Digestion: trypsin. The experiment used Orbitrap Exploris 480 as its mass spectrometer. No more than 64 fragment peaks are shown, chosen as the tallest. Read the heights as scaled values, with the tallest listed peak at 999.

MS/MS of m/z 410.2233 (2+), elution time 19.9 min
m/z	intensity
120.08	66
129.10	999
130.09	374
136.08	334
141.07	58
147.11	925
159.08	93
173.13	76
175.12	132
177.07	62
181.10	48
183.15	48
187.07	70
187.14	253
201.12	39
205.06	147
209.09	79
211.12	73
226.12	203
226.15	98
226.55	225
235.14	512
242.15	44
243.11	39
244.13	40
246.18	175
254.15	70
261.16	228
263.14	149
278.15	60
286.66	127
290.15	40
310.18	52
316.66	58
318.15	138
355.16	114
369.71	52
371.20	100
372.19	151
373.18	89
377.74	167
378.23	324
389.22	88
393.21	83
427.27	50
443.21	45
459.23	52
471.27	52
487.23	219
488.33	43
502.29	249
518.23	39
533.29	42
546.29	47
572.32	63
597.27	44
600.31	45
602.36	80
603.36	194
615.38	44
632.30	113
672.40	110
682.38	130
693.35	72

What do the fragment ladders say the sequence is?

For precursor m/z 410.2233 and charge 2+: neutral mass 818.432 Da.

y fragments, read from the C-terminus, starting with one water and one proton (19.018):
y1 147.11: +128.09 = K
y2 261.16: +114.05 = N
y3 389.22: +128.06 = Q
y4 502.29: +113.07 = L/I
y5 615.38: +113.09 = L/I
y6 672.40: +57.02 = G
Subtracting the last y ion from MH+: 147.04 = M(+15.99)

b ladder from the N-terminus, baseline proton = 1.007:
b2 205.06: +204.05 = possibly G + M(+15.99)
b3 318.15: +113.09 = L/I

Record: peptide M[+15.9949]GLIQNK, matched; mass 818.432 Da, calculated. The masses do not tell L from I, so that choice is not read from the ladders.

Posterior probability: 99%
Fragment ions: 129.10 y1-H2O; 130.09 y1-NH3; 141.07 b2-CH4SO; 147.11 y1; 177.07 a2; 205.06 b2; 244.13 y2-NH3; 254.15 b3-CH4SO; 261.16 y2; 290.15 a3; 318.15 b3; 371.20 y3-H2O; 372.19 y3-NH3; 378.23 prec-CH4SO 2+; 389.22 y3; 502.29 y4; 615.38 y5; 672.40 y6